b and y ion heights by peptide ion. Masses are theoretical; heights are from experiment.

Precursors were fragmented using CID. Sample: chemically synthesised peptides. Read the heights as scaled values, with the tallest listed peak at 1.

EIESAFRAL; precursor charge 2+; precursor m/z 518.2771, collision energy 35
<pre>
203.139 0.180 y2
243.134 0.100 b2
359.240 0.530 y3
372.177 0.070 b3
397.214 0.110 y7^2
417.211 0.140 b7^2
452.730 0.410 b8^2
459.209 0.040 b4
506.309 1.000 y4
530.246 0.070 b5
577.346 0.250 y5
664.378 0.390 y6
677.314 0.040 b6
793.420 0.270 y7
833.415 0.180 b7
904.452 0.070 b8
</pre>

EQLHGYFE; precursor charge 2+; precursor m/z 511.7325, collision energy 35
<pre>
148.060 0.200 y1
258.108 0.038 b2
283.140 0.012 b5^2
295.129 1.000 y2
364.672 0.025 b6^2
371.193 0.088 b3
383.182 0.025 y6^2
438.206 0.112 b7^2
447.211 0.025 y7^2
458.192 0.038 y3
565.273 0.062 b5
652.273 0.062 y5
728.336 0.350 b6
765.357 0.088 y6
875.405 0.375 b7
</pre>

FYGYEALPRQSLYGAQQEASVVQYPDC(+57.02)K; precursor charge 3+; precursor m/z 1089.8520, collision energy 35
<pre>
341.647 0.020 y5^2
368.160 0.020 b3
422.170 0.050 y3
455.210 0.020 y7^2
519.223 0.400 y4
531.224 0.030 b4
548.261 0.020 y9^2
549.274 0.020 b9^2
613.304 0.040 b10^2
648.300 0.020 y11^2
660.266 0.050 b5
682.286 0.380 y5
712.330 0.040 y12^2
713.362 0.070 b12^2
731.304 0.070 b6
776.359 0.030 y13^2
794.893 0.100 b13^2
810.345 0.350 y6
811.878 0.050 y14^2
823.404 0.050 b14^2
840.388 0.120 y15^2
844.388 0.130 b7
858.923 0.070 b15^2
909.413 0.440 y7
921.920 0.070 y16^2
922.952 0.230 b16^2
941.440 0.060 b8
978.462 0.080 y17^2
986.981 0.120 b17^2
1008.482 0.200 y8
1021.978 0.060 y18^2
1051.503 0.520 b18^2
1095.514 0.020 y9
1097.542 0.040 b9
1130.537 0.250 b20^2
1164.058 0.010 y20^2
1166.551 0.270 y10
1180.071 0.340 b21^2
1212.584 0.680 y21^2
1225.600 0.030 b10
1229.605 0.410 b22^2
1269.126 0.250 y22^2
1293.635 0.670 b23^2
1295.594 0.170 y11
1304.645 0.150 y23^2
1312.632 0.010 b11
1369.166 0.050 y24^2
1375.167 1.000 b24^2
1423.652 0.150 y12
1425.716 0.120 b12
1450.698 0.060 y25^2
1479.208 0.020 y26^2
1481.206 0.100 b26^2
1551.711 0.060 y13
1561.222 0.110 b27^2
1588.779 0.100 b13
1622.748 0.030 y14
1645.801 0.020 b14
1679.769 0.050 y15
1716.838 0.050 b15
1844.897 0.100 b16
</pre>

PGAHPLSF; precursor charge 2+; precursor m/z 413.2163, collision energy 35
<pre>
166.086 0.380 y1
226.119 0.020 b3
230.619 0.020 b5^2
253.118 0.680 y2
287.161 0.150 b6^2
330.677 0.500 b7^2
336.179 0.030 y6^2
363.178 1.000 b4
364.690 0.150 y7^2
366.202 0.030 y3
460.230 0.040 b5
463.255 0.890 y4
573.314 0.700 b6
660.346 0.300 b7
671.351 0.020 y6
728.373 0.040 y7
</pre>

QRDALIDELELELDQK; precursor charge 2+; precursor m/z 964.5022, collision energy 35
<pre>
275.171 0.154 y2
390.198 0.077 y3
503.282 0.231 y4
584.315 0.154 b5
632.325 0.231 y5
697.399 0.154 b6
713.365 0.077 b12^2
745.409 0.385 y6
812.426 0.769 b7
827.420 0.077 b14^2
874.452 0.231 y7
891.449 0.308 b15^2
900.473 0.154 y15^2
941.469 0.308 b8
987.536 0.231 y8
1054.553 0.154 b9
1116.578 1.000 y9
1183.595 0.461 b10
1231.605 0.231 y10
1296.679 0.154 b11
1344.689 0.077 y11
1425.722 0.308 b12
1528.810 0.231 y13
1538.806 0.154 b13
1653.833 0.846 b14
</pre>

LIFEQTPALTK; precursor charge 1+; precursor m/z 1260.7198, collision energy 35
<pre>
361.245 0.010 y3
432.282 0.010 y4
503.286 0.030 b4
529.334 1.000 y5
630.382 0.230 y6
631.345 0.050 b5
732.393 0.150 b6
758.441 0.130 y7
829.445 0.020 b7
887.483 0.100 y8
900.483 0.140 b8
1013.567 0.200 b9
1034.552 0.300 y9
1114.614 0.100 b10
1147.636 0.020 y10
</pre>